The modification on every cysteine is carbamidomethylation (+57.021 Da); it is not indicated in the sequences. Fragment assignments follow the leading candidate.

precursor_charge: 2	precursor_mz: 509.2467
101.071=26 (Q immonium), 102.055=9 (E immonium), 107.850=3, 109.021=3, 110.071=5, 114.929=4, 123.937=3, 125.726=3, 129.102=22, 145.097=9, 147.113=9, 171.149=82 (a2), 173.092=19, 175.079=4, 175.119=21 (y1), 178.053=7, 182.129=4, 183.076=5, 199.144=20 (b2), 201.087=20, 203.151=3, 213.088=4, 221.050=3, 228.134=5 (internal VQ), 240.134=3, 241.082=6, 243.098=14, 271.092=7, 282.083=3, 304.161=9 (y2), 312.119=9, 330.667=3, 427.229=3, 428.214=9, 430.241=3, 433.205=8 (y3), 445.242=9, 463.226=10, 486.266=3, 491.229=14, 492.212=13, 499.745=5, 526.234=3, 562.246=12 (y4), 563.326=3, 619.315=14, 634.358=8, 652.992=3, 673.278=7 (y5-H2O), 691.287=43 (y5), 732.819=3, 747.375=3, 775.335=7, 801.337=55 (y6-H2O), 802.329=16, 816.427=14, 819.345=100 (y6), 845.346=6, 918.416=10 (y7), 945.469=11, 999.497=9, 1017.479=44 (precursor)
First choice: VVQEEEER, 0.99
PTMs: none
Monoisotopic mass: 1016.4775 Da
Intensity explained: 57%
Protein: Transcription initiation factor TFIID subunit 4b (LOC107765591, A0A1S3XIK1)
Protein positions: 659-666
Measured neutral mass: 1016.479 Da
Order not shown by the fragments: none

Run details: The specimen is from Nicotiana benthamiana. Conditions of this sample: material: leaf nuclear fractions and isolated Cajal bodies; extract: fluorescence-activated sorted nuclei and particles, crosslink reversed; method: label-free, Orbitrap Exploris 480, top20 HCD; pooled peak list. Protein digestion was performed with trypsin. Fragment peaks have been charge-reduced to 1+ wherever their charge could be determined.